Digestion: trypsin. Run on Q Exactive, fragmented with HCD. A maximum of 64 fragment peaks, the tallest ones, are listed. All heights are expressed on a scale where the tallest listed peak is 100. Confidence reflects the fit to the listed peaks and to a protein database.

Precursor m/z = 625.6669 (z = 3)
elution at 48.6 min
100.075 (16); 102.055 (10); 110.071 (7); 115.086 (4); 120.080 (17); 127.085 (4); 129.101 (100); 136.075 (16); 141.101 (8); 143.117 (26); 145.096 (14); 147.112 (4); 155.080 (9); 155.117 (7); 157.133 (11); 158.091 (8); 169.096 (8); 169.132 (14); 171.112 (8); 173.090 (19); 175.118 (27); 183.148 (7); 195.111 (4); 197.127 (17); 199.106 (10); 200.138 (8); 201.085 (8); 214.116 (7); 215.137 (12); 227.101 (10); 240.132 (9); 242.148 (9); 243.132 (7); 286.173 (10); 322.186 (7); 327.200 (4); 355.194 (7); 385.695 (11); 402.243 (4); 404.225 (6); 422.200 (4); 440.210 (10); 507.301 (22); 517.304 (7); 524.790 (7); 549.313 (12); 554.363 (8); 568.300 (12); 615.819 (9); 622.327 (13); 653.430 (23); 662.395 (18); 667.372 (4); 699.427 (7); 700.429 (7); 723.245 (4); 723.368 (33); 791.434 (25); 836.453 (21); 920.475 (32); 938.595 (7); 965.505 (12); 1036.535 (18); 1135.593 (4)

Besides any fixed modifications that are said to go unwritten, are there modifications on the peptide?
Yes, record carbamidomethylation on K15.

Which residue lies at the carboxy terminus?
Arginine (R)

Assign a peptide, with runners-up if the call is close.
1. ATPEKAAAVAELTDK[+57.0215]FR (probable)

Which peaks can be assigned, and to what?
imm(E) at 102.055, imm(F) at 120.080, a2 at 145.096, b2-18 at 155.080, y1-17 at 158.091, b2 at 173.090, y1 at 175.118, internal-AAA at 214.116, a3 at 242.148, y2 at 322.186, internal-PEK at 355.194, y3 at 507.301, y9^2 at 568.300, y4 at 622.327, y5 at 723.368, y6 at 836.453, y7 at 965.505, y8 at 1036.535, y9 at 1135.593

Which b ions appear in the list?
b2.

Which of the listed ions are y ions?
y1, y2, y3, y4, y5, y6, y7, y8 and y9.